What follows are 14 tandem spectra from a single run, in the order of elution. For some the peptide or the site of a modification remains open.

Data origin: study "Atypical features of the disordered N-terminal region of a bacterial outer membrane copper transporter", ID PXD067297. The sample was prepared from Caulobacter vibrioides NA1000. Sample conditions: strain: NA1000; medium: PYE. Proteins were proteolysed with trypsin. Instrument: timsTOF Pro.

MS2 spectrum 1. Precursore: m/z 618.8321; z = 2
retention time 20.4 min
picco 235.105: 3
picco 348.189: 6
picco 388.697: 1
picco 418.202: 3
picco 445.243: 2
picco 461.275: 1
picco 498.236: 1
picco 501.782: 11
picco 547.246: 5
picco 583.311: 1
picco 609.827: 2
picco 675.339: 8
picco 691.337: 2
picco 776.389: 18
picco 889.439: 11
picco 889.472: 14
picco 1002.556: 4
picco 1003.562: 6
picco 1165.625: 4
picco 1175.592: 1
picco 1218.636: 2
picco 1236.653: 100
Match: AYILTKEEGGR
Assignment confidence: 99%
Error: -1.1 ppm; From protein: Elongation factor Tu (tufA, Q99QM0); Location: 311-321; Measured neutral mass: 1235.650 Da
Explained peaks: 418.20 is y4+; 547.25 is y5+; 675.34 is y6+; 776.39 is y7+; 388.70 is y7++; 889.47 is y8+; 445.24 is y8++; 1002.56 is y9+; 501.78 is y9++; 1165.63 is y10+; 583.31 is y10++; 235.11 is b2+; 348.19 is b3+; 461.28 is b4+; 609.83 is precursor-H2O++; 1236.65 is precursor+

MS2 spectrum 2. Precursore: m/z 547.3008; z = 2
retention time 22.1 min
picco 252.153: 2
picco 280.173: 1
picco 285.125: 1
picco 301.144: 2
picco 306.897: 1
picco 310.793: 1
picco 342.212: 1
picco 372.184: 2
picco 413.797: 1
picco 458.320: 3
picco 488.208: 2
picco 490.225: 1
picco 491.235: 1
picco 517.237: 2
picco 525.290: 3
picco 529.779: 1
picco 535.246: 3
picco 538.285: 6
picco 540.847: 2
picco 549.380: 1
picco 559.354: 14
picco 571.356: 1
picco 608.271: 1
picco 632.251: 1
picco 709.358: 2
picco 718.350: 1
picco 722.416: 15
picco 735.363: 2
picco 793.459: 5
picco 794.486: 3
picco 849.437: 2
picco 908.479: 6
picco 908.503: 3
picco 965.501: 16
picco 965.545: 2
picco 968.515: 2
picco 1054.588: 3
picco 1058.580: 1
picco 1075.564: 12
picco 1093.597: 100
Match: KGDAYTVLAR
Assignment confidence: 99%
Error: -5.2 ppm; From protein: DNA polymerase III subunit gamma/tau (dnaX, A0A0H3C6E2); Location: 52-61; Measured neutral mass: 1092.587 Da
Explained peaks: 559.35 is y5+; 722.42 is y6+; 793.46 is y7+; 908.48 is y8+; 965.50 is y9+; 372.18 is b4+; 535.25 is b5+; 735.36 is b7+; 342.21 is y3-NH3+; 517.24 is b5-H2O+; 1093.60 is precursor+

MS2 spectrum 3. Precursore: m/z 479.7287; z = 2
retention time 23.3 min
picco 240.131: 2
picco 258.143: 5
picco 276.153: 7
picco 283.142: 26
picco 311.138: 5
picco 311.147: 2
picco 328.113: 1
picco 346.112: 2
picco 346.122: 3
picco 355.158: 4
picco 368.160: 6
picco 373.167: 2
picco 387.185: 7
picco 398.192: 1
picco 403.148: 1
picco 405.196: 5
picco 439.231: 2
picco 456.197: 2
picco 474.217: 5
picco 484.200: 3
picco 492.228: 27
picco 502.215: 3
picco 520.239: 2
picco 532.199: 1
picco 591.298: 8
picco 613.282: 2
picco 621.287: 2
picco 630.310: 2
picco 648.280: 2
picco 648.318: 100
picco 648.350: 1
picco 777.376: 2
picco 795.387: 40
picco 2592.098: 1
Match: YFGVSEEK
Assignment confidence: 99%
Error: -1.6 ppm; From protein: SapC surface layer protein (CCNA_00215, A0A0H3C4Q7); Location: 206-213; Measured neutral mass: 957.443 Da
Explained peaks: 276.15 is y2+; 405.20 is y3+; 492.23 is y4+; 591.30 is y5+; 648.32 is y6+; 795.39 is y7+; 398.19 is y7++; 311.14 is b2+; 368.16 is b3+; 258.14 is y2-H2O+; 387.19 is y3-H2O+; 474.22 is y4-H2O+; 630.31 is y6-H2O+; 777.38 is y7-H2O+; 283.14 is a2+; 328.11 is internal-SEE-H2O; 346.12 is internal-SEE

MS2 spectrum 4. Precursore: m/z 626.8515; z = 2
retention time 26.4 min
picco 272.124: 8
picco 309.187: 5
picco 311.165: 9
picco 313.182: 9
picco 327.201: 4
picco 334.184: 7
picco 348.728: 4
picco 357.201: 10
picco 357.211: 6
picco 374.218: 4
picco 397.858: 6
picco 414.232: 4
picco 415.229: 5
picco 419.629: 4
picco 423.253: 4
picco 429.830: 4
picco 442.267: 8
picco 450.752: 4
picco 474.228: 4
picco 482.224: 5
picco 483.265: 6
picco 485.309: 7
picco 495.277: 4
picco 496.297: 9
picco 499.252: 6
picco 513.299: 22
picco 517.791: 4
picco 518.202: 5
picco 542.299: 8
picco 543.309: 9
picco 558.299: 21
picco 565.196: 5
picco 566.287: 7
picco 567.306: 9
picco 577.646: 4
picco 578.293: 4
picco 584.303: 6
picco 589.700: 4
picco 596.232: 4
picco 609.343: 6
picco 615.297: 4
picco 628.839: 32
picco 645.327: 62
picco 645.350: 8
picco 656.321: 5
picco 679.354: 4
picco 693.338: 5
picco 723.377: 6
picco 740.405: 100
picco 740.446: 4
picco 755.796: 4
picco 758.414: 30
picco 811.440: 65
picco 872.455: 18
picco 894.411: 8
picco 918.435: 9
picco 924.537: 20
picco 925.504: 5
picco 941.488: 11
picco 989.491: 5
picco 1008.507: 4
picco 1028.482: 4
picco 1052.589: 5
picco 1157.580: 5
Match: VTQLAPTPVGNR
Assignment confidence: 85%
Error: -4.1 ppm; From protein: TonB-dependent receptor (CCNA_02910, A0A0H3CBS1); Location: 341-352; Measured neutral mass: 1251.688 Da
Explained peaks: 542.30 is y5+; 740.41 is y7+; 811.44 is y8+; 924.54 is y9+; 1052.59 is y10+; 442.27 is b4+; 513.30 is b5+; 723.38 is y7-NH3+; 517.79 is y10-H2O++; 311.17 is b3-H2O+; 485.31 is a5+; 414.23 is internal-TQLA

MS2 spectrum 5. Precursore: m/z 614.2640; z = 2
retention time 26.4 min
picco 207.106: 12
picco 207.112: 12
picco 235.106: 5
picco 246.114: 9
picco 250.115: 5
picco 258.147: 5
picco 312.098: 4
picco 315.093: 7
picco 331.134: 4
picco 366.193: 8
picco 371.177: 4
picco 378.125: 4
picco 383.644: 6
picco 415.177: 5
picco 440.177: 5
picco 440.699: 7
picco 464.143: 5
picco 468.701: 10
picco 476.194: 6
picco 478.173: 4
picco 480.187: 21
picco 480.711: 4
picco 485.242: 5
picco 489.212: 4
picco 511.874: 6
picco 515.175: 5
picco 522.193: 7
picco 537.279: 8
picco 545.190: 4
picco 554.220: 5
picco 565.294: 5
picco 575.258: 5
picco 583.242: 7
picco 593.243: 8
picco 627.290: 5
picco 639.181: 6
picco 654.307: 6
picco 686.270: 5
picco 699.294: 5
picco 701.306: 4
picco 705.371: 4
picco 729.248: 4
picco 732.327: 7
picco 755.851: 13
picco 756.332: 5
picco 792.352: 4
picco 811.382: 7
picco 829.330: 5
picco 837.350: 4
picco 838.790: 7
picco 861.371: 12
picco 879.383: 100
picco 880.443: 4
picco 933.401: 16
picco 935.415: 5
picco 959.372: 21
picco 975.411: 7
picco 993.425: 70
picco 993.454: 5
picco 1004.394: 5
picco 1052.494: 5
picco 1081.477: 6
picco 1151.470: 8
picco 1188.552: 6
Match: SFNPTRDDFE
Assignment confidence: 50%
Measured neutral mass: 1226.513 Da
Explained peaks: 879.38 is y7+; 993.43 is y8+; 235.11 is b2+; 933.40 is b8+; 861.37 is y7-H2O+; 975.41 is y8-H2O+; 331.13 is b3-H2O+; 207.11 is a2+; 732.33 is internal-PTRDDF

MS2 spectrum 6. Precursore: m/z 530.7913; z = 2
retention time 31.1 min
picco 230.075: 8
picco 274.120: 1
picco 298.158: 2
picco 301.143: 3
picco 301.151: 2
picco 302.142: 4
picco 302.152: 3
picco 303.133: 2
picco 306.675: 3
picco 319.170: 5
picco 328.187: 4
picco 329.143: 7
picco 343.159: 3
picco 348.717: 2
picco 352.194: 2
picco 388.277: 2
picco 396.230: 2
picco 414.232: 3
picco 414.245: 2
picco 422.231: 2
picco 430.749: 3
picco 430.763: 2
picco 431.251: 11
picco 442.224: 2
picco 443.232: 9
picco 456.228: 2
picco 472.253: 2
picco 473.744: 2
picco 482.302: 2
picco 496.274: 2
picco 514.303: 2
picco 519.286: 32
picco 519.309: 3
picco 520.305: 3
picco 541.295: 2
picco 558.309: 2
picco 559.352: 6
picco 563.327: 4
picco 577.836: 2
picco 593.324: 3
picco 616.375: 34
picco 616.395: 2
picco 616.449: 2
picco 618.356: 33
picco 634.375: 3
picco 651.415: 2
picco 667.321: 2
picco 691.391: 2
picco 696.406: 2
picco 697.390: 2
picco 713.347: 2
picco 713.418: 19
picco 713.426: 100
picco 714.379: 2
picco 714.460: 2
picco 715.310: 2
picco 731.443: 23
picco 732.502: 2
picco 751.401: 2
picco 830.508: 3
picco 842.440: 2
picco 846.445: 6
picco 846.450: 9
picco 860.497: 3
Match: EAFPGATIVR
Assignment confidence: 60%
Measured neutral mass: 1059.568 Da
Explained peaks: 559.35 is y5+; 616.38 is y6+; 713.43 is y7+; 860.50 is y8+; 430.75 is y8++; 696.41 is y7-NH3+

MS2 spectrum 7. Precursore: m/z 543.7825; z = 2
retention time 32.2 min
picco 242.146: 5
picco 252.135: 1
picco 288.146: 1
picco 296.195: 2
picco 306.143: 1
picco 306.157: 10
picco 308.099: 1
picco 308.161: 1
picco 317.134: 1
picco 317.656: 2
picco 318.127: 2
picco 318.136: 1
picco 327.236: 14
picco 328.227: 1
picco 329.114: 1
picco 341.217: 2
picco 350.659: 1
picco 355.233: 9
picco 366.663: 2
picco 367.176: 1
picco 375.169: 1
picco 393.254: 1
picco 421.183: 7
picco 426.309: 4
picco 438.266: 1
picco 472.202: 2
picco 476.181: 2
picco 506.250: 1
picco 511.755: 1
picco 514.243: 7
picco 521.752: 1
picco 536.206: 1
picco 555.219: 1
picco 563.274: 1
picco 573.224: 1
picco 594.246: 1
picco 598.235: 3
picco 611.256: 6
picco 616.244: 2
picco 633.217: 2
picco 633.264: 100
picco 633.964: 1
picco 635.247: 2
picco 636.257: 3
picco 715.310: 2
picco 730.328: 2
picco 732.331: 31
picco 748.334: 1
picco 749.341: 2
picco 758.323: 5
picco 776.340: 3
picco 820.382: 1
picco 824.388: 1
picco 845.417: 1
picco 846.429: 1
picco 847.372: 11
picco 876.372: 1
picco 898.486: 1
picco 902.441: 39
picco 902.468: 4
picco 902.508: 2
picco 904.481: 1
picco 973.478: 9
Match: LAGLVPDDMR
Assignment confidence: 99%
Error: -3.2 ppm; From protein: Transcription termination/antitermination protein NusA (nusA, A0A0H3C3M7); Location: 468-477; Measured neutral mass: 1085.550 Da
Explained peaks: 306.16 is y2+; 421.18 is y3+; 536.21 is y4+; 633.26 is y5+; 317.13 is y5++; 732.33 is y6+; 845.42 is y7+; 902.44 is y8+; 973.48 is y9+; 242.15 is b3+; 355.23 is b4+; 288.15 is y2-H2O+; 616.24 is y5-NH3+; 715.31 is y6-NH3+; 327.24 is a4+; 341.22 is internal-AGLV

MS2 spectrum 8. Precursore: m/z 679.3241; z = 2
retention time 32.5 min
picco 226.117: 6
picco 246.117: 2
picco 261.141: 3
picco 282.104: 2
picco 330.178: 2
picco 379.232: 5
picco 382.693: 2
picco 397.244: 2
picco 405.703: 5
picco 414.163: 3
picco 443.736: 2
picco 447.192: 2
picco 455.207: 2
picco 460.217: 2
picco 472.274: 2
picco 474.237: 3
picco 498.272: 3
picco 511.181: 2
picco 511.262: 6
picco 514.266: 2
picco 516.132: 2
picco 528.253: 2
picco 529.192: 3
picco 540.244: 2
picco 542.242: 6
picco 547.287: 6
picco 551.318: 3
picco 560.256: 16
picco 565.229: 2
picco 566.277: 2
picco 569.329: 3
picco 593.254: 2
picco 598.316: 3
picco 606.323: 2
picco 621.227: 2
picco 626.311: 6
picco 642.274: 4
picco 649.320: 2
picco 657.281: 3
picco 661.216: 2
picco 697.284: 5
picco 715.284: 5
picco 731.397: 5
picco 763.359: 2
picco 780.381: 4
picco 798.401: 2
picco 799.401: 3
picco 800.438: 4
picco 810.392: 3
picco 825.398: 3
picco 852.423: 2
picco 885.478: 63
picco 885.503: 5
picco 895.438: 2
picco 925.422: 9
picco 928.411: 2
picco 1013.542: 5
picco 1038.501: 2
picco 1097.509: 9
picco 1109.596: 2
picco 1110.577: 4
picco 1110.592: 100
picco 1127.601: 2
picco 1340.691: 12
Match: TAPISVDNPSDLE
Assignment confidence: 70%
Measured neutral mass: 1356.634 Da
Explained peaks: 261.14 is y2+; 560.26 is y5+; 569.33 is b6+; 798.40 is b8+; 895.44 is b9+; 1097.51 is b11+; 542.24 is y5-H2O+; 657.28 is y6-NH3+; 551.32 is b6-H2O+; 780.38 is b8-H2O+

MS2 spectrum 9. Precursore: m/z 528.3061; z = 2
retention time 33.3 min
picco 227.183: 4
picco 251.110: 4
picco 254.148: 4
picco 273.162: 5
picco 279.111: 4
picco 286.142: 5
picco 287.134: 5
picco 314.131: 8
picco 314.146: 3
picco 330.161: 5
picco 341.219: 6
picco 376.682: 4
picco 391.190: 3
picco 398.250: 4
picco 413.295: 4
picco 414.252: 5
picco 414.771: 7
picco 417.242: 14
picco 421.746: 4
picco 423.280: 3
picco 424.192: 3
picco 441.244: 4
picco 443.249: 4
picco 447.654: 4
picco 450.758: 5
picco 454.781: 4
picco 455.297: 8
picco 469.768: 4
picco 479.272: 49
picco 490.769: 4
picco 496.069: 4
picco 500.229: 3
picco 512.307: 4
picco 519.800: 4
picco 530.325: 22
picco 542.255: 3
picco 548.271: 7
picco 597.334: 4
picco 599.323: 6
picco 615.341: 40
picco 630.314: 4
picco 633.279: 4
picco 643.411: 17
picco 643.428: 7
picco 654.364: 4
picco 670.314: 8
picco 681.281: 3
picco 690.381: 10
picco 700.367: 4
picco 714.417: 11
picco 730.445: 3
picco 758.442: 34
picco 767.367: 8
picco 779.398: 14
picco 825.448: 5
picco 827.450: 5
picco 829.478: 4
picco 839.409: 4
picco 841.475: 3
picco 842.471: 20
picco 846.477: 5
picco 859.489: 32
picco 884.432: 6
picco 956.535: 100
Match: VPTDLIIRE
Assignment confidence: 99%
Error: -4.4 ppm; From protein: CelR-family transcriptional regulator (CCNA_02367, A0A0H3CA99); Location: 350-358; Measured neutral mass: 1054.598 Da
Explained peaks: 417.24 is y3+; 530.33 is y4+; 643.41 is y5+; 758.44 is y6+; 859.49 is y7+; 956.54 is y8+; 454.78 is b8++; 287.13 is y2-NH3+; 841.48 is y7-H2O+; 842.47 is y7-NH3+; 469.77 is y8-H2O++; 519.80 is precursor-NH3++; 314.13 is internal-PTD; 443.25 is internal-TDLI

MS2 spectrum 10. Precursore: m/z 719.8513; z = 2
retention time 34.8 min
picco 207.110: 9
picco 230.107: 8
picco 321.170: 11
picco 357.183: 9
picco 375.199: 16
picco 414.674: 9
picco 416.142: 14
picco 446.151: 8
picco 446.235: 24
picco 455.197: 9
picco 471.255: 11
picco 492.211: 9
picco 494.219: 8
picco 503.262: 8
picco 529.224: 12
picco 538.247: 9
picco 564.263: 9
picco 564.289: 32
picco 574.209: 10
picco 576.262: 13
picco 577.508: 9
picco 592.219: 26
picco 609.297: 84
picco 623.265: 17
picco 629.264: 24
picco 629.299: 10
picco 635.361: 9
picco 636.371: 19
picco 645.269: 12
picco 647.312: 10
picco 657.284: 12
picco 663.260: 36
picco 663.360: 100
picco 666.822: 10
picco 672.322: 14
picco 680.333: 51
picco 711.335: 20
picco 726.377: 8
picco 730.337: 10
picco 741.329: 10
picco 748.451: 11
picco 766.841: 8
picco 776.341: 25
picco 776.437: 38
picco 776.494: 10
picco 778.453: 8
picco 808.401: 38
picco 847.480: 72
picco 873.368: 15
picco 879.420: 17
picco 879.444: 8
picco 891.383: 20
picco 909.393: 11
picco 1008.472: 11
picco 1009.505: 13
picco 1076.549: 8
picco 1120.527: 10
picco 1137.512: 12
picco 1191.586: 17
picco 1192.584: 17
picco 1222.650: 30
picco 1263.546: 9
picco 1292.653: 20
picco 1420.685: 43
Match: RYPFVLANDDTQ
Assignment confidence: 99%
Error: -0.6 ppm; From protein: SapC surface layer protein (CCNA_00215, A0A0H3C4Q7); Location: 106-117; Measured neutral mass: 1437.688 Da
Explained peaks: 592.22 is y5+; 663.26 is y6+; 776.34 is y7+; 564.29 is b4+; 663.36 is b5+; 776.44 is b6+; 847.48 is b7+; 1076.55 is b9+; 1191.59 is b10+; 574.21 is y5-H2O+; 635.36 is a5+; 748.45 is a6+; 711.34 is precursor-NH3++; 416.14 is internal-ANDD; 446.15 is internal-NDDT; 1192.58 is b10+ isotope

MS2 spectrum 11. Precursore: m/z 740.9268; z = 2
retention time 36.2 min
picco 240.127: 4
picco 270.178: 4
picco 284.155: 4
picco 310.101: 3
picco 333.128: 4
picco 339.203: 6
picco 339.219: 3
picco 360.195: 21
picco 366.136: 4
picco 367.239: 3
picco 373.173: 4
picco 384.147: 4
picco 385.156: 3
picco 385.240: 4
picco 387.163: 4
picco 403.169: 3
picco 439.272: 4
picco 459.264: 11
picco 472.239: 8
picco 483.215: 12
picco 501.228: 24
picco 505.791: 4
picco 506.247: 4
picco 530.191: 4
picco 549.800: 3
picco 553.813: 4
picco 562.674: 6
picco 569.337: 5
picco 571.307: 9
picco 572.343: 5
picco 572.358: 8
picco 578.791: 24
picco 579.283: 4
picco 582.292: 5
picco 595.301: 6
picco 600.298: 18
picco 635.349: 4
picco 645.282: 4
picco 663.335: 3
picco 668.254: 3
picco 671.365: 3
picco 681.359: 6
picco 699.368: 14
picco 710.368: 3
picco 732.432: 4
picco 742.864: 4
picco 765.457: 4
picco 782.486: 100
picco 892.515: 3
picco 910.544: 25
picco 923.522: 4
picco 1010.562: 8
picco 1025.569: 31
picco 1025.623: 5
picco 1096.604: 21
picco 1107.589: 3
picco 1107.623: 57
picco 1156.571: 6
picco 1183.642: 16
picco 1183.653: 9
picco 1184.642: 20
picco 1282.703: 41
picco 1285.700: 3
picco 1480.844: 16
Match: VVVSADGAPLLVGQR
Assignment confidence: 99%
Error: -1.3 ppm; From protein: Multidrug resistance efflux pump (CCNA_02174, A0A0H3CA08); Location: 289-303; Measured neutral mass: 1479.839 Da
Explained peaks: 360.20 is y3+; 459.26 is y4+; 572.36 is y5+; 782.49 is y7+; 910.54 is y9+; 1025.57 is y10+; 1096.60 is y11+; 1183.64 is y12+; 1282.70 is y13+; 385.24 is b4+; 571.31 is b6+; 699.37 is b8+; 765.46 is y7-NH3+; 367.24 is b4-H2O+; 681.36 is b8-H2O+; 1480.84 is precursor+; 270.18 is internal-LVG; 339.20 is internal-GAPL; 373.17 is internal-VSAD; 1184.64 is y12+ isotope

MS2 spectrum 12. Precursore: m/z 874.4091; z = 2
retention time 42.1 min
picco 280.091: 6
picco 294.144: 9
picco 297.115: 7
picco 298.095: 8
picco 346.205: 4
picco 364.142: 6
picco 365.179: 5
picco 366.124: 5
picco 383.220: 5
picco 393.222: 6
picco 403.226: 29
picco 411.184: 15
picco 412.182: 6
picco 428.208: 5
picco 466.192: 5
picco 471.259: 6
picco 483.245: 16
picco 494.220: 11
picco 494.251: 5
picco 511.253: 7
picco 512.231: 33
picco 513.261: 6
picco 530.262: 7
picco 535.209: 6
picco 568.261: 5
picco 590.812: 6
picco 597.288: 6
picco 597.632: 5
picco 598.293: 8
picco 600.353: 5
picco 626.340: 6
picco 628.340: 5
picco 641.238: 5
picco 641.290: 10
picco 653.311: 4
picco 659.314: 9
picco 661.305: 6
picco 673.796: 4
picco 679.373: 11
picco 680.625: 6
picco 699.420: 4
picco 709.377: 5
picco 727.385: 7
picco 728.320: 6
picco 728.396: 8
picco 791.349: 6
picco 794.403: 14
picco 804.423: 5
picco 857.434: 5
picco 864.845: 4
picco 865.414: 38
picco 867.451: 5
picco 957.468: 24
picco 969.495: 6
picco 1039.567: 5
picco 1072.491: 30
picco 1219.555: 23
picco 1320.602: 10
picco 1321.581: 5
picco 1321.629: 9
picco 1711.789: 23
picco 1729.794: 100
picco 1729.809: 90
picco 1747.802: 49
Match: QADLTFDYDYLGAGAK
Assignment confidence: 99%
Error: -3.7 ppm; From protein: NADH-quinone oxidoreductase (nuoG, A0A0H3C8S6); Location: 403-418; Measured neutral mass: 1746.804 Da
Explained peaks: 346.21 is y4+; 403.23 is y5+; 679.37 is y7+; 794.40 is y8+; 957.47 is y9+; 1072.49 is y10+; 1219.56 is y11+; 1320.60 is y12+; 428.21 is b4+; 791.35 is b7+; 297.12 is b3-H2O+; 411.18 is b4-NH3+; 511.25 is b5-H2O+; 512.23 is b5-NH3+; 659.31 is b6-NH3+; 865.41 is precursor-H2O++; 1747.80 is precursor+

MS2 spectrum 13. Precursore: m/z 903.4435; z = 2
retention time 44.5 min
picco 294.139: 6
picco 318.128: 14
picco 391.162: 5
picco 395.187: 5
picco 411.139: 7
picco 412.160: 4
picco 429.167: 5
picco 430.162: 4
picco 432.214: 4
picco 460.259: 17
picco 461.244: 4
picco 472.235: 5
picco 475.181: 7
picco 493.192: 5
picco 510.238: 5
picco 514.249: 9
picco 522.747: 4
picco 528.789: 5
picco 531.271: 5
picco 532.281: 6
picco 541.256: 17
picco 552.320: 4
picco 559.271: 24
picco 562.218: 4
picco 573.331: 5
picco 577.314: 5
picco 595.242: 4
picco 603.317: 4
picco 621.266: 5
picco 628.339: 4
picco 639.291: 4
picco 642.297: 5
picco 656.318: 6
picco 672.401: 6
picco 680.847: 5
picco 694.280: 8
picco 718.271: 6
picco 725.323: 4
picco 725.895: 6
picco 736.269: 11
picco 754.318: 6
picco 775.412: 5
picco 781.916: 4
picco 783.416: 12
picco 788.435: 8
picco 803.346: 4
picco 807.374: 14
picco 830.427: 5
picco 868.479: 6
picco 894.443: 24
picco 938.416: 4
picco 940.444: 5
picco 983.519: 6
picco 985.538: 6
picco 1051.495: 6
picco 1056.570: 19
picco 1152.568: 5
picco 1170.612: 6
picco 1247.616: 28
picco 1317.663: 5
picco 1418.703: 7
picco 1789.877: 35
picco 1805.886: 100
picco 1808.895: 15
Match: QTSEIPVIMLTSKDDE
Assignment confidence: 90%
Error: -2.2 ppm; From protein: Two-component response regulator chvI (chvI, A0A0H3C437); Location: 69-84; Measured neutral mass: 1804.872 Da
Explained peaks: 694.28 is y6+; 807.37 is y7+; 938.42 is y8+; 1051.50 is y9+; 1247.62 is y11+; 680.85 is y12++; 559.27 is b5+; 656.32 is b6+; 868.48 is b8+; 830.43 is y15-H2O++; 429.17 is b4-NH3+; 541.26 is b5-H2O+; 639.29 is b6-NH3+; 894.44 is precursor-H2O++; 1805.89 is precursor+; 318.13 is internal-TSE

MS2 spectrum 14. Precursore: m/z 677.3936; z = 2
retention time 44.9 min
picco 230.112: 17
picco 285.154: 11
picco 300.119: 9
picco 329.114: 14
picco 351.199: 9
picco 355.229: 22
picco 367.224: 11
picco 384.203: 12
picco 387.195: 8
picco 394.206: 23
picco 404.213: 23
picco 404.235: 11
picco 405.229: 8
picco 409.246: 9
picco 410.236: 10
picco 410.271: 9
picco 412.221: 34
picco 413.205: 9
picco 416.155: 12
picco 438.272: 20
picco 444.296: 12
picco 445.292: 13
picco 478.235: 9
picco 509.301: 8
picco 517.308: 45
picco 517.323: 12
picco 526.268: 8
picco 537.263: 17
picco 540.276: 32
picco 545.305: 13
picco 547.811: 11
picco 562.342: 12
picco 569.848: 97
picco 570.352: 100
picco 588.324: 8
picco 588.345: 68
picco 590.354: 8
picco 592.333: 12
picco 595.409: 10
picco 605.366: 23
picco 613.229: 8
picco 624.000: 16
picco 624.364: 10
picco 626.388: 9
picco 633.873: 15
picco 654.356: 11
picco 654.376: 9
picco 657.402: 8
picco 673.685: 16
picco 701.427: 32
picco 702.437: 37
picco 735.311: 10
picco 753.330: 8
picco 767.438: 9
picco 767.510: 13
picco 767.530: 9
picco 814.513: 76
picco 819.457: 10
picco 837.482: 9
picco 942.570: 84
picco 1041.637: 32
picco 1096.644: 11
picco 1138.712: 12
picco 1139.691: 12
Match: SGAPVQILALTAGR
Assignment confidence: 99%
Error: -3.7 ppm; From protein: 1-deoxy-D-xylulose 5-phosphate reductoisomerase (dxr, B8GWR7); Location: 30-43; Measured neutral mass: 1352.773 Da
Explained peaks: 517.31 is y5+; 588.35 is y6+; 701.43 is y7+; 814.51 is y8+; 942.57 is y9+; 1041.64 is y10+; 569.85 is y11++; 605.37 is y12++; 633.87 is y13++; 412.22 is b5+; 540.28 is b6+; 837.48 is b9+; 387.20 is y4-NH3+; 394.21 is b5-H2O+; 230.11 is internal-TAG; 438.27 is internal-PVQI; 570.35 is y11++ isotope